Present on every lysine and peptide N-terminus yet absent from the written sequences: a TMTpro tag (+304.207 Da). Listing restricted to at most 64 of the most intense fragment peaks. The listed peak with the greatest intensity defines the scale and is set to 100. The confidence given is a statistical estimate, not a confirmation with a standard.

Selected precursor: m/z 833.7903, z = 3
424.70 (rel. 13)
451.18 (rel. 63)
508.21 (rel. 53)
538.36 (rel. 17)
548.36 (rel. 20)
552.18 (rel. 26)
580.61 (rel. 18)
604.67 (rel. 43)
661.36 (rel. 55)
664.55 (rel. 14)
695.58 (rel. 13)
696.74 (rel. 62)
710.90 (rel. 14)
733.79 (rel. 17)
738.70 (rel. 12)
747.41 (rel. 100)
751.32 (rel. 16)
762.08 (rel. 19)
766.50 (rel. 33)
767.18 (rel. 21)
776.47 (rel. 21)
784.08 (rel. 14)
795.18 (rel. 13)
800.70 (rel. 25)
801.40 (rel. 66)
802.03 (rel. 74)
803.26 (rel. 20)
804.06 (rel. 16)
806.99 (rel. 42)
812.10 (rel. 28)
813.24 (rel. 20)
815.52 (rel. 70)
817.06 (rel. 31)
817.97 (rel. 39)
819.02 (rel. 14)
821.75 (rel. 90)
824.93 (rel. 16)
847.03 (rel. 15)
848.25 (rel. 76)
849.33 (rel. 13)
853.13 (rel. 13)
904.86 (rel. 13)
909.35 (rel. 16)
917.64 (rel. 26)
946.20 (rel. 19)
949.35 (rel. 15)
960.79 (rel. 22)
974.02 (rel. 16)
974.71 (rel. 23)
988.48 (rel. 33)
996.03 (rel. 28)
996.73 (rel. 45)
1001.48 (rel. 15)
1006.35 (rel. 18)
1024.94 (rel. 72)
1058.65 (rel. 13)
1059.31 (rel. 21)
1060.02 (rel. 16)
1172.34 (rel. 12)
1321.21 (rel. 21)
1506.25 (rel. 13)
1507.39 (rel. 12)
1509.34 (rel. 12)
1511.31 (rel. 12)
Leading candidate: GM[Oxidation]TLEAGDIIATGTPSGVGK, probability 0.99
Precursor error: -2.3 ppm
Neutral mass: 2498.349 Da
Order not shown by the fragments: G1-M2, T3-E5, A6-I10, S16-V18
Matched peaks:
424.70 (rel. 13) (y6^2+)
451.18 (rel. 63) (y1)
508.21 (rel. 53) (y2)
538.36 (rel. 17) (none)
548.36 (rel. 20) (none)
552.18 (rel. 26) (none)
580.61 (rel. 18) (none)
604.67 (rel. 43) (none)
661.36 (rel. 55) (b10^2+)
664.55 (rel. 14) (none)
695.58 (rel. 13) (none)
696.74 (rel. 62) (b11^2+)
710.90 (rel. 14) (none)
733.79 (rel. 17) (none)
738.70 (rel. 12) (none)
747.41 (rel. 100) (b12^2+)
751.32 (rel. 16) (y5)
762.08 (rel. 19) (none)
766.50 (rel. 33) (none)
767.18 (rel. 21) (none)
776.47 (rel. 21) (none)
784.08 (rel. 14) (none)
795.18 (rel. 13) (none)
800.70 (rel. 25) (none)
801.40 (rel. 66) (none)
802.03 (rel. 74) (none)
803.26 (rel. 20) (none)
804.06 (rel. 16) (none)
806.99 (rel. 42) (none)
812.10 (rel. 28) (none)
813.24 (rel. 20) (none)
815.52 (rel. 70) (none)
817.06 (rel. 31) (none)
817.97 (rel. 39) (none)
819.02 (rel. 14) (none)
821.75 (rel. 90) (none)
824.93 (rel. 16) (y15^2+)
847.03 (rel. 15) (none)
848.25 (rel. 76) (y6)
849.33 (rel. 13) (y6 M+1)
853.13 (rel. 13) (none)
904.86 (rel. 13) (none)
909.35 (rel. 16) (b16-18^2+)
917.64 (rel. 26) (none)
946.20 (rel. 19) (none)
949.35 (rel. 15) (y7)
960.79 (rel. 22) (none)
974.02 (rel. 16) (none)
974.71 (rel. 23) (none)
988.48 (rel. 33) (none)
996.03 (rel. 28) (y18^2+)
996.73 (rel. 45) (b18^2+)
1001.48 (rel. 15) (none)
1006.35 (rel. 18) (y8)
1024.94 (rel. 72) (b19^2+)
1058.65 (rel. 13) (none)
1059.31 (rel. 21) (none)
1060.02 (rel. 16) (none)
1172.34 (rel. 12) (none)
1321.21 (rel. 21) (none)
1506.25 (rel. 13) (none)
1507.39 (rel. 12) (none)
1509.34 (rel. 12) (none)
1511.31 (rel. 12) (none)

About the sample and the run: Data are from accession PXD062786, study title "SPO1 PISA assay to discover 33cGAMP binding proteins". The sample originates from Bacillus phage SPO1. Infected lysate plus ligand (200 µM) heated 48–58 °C; soluble fraction reduced, alkylated, precipitated, trypsin/LysC digested, TMTpro 16-plex labelled, pooled, high-pH fractionated (6); Orbitrap Eclipse with FAIMS, 180-min nanoLC, SPS-MS3 quantification. Experimental condition: material: phage-infected cell lysate; extract: soluble protein after heat treatment (PISA); multiplexed conditions: buffer control, 3′3′-cGAMP 200 µM, 3′3′-cGG 200 µM; heat gradient 48–58 °C. Digestion of the proteins employed trypsin. Tandem mass spectra were obtained on Orbitrap Eclipse by means of CID fragmentation. Fragment masses are of low resolution, good to about 0.5 m/z.